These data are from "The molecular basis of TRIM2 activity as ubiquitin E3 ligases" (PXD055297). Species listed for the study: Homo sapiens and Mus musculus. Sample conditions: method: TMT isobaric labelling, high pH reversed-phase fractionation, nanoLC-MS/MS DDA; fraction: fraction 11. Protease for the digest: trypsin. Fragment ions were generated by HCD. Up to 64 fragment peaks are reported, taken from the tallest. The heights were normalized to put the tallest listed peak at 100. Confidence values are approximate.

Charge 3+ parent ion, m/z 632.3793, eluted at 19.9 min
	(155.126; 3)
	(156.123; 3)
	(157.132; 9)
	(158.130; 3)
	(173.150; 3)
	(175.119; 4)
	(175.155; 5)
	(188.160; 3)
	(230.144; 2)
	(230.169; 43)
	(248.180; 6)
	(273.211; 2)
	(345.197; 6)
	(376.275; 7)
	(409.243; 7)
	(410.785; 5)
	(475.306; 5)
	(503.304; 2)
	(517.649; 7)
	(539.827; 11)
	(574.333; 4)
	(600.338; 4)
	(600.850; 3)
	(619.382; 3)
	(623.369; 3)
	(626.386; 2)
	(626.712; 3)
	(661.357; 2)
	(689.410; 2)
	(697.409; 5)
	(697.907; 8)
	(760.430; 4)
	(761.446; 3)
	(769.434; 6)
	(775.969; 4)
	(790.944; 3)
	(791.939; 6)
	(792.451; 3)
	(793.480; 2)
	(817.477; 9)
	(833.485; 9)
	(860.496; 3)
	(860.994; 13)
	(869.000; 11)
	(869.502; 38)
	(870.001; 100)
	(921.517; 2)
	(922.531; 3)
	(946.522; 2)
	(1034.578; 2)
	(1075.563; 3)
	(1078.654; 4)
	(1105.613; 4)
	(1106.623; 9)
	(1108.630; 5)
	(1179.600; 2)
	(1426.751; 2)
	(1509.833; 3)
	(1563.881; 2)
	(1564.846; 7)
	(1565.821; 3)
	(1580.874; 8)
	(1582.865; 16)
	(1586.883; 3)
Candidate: (+229.16)-DK(+229.16)DEESK(+229.16)K(+229.16) (0.95)
Molecular formula: C71[13C]16H147N15[15N]4O26; Calculated monoisotopic mass: 1894.1183 Da; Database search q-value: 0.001; Protein: SWI/SNF-related matrix-associated actin-dependent regulator of chromatin subfamily A member 4 (Smarca4, Q3TKT4); Organism: Mus musculus
Ions assigned:
230.169: cleaved tag
345.197: b1+
376.275: y1+
409.243: b3++
410.785: y3++
475.306: y4++
517.649: y7+++
539.827: y5++
760.430: b7++
775.969: y7++
817.477: b3+
946.522: b4+
1075.563: b5+
1078.654: y5+